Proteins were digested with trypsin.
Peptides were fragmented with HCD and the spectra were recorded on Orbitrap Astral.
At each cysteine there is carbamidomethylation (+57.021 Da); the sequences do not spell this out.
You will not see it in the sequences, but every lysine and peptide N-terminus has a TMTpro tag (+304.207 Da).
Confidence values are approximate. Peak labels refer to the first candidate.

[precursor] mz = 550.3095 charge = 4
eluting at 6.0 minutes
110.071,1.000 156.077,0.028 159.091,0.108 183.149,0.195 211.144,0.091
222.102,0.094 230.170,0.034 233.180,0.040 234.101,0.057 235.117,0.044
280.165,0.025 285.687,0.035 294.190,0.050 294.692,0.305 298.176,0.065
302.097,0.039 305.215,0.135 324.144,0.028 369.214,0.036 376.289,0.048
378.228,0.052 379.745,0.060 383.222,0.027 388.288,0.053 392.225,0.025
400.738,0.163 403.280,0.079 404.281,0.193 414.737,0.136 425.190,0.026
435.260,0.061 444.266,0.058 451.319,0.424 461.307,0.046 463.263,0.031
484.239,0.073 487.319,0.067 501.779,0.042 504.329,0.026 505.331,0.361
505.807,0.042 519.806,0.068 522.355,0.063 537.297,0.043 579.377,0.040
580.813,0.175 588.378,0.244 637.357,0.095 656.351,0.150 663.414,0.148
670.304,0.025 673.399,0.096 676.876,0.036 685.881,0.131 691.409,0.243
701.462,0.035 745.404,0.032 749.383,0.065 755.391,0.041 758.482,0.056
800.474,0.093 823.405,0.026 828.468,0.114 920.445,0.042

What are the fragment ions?
ion	m/z
y1	451.319
y2	588.378
y2++	294.692
y3	701.462
y4	758.482
y4++	379.745
y5++	444.266
y6++	501.779
y7++	537.297
y8++	580.813
y9++	637.357
y10++	685.881
b1	404.281
b2	505.331
b3	691.409
b4	828.468
b4++	414.737
b5++	463.263
b6++	519.806
b9++	656.351
b11++	749.383
y5-H2O++	435.260
y10-H2O++	676.876
y11-H2O++	745.404
b2-H2O	487.319
b3-H2O	673.399
a1	376.289
a3	663.414
a4	800.474
internal PL-CO	183.149
internal PL	211.144
internal HP	235.117
internal PLS-H2O	280.165
internal PLS	298.176
internal DEG	302.097
internal WH	324.144
internal PLSA	369.214
internal TWH	425.190
internal PLSAD	484.239
H immonium	110.071
W immonium	159.091
cleaved tag	305.215

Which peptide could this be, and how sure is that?
VTWHPLSADEGLHK
Confidence: confident